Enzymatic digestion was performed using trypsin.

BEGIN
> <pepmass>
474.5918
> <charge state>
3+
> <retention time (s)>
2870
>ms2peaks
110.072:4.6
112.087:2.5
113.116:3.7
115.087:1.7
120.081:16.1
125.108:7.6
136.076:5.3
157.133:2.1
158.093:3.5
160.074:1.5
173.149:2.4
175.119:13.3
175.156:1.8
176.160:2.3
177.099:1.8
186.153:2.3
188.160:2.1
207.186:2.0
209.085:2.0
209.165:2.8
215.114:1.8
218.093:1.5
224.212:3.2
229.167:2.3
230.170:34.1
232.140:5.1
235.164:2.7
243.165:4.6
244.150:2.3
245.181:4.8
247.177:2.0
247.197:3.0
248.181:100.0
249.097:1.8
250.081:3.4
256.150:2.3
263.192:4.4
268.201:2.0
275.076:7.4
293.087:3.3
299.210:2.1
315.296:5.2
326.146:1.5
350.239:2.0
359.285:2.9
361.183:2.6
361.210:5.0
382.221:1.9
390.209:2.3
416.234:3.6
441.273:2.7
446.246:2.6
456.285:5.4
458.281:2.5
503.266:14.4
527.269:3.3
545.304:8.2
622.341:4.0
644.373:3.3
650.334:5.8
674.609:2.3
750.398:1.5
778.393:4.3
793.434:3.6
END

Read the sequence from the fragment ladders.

The 3+ precursor at m/z 474.5918 corresponds to a neutral mass of 1420.754 Da.

Here is the y series, read from the C-terminus and starting from water plus a proton (19.018):
y1 175.119: +156.101 = R
y2 232.140: +57.021 = G
y3 361.183: +129.043 = E
y5 545.304: +184.121 = perhaps A + L/I (order unknown)
y6 644.373: +99.069 = V
What remains between the final y ion and the whole peptide (MH+)? 777.39 = unidentified residues

Stepping through the b ions from the N-terminus, beginning from a proton (1.007):
b2 446.246: +445.239 = perhaps D + T, or E + S, after taking off the terminal +229.16 (order unknown)
b3 503.266: +57.020 = G
b4 650.334: +147.068 = F
b5 778.393: +128.059 = Q

These steps get as far as [445.239]GFQV[184.121]EGR, leaving the gaps open.

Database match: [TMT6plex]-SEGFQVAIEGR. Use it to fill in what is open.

445.239: [TMT6plex]-SE, 445.238 by calculation
184.121: AI, 184.121 by calculation
Peptide mass: 1420.751 Da (calculated).

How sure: firm
Fragment assignments:
112.087	imm(R-NH3)
120.081	imm(F)
158.093	y1-NH3
175.119	y1
215.114	y2-NH3
230.170	cleaved tag
232.140	y2
361.183	y3
446.246	b2
503.266	b3
545.304	y5
622.341	a4
644.373	y6
650.334	b4
750.398	a5
778.393	b5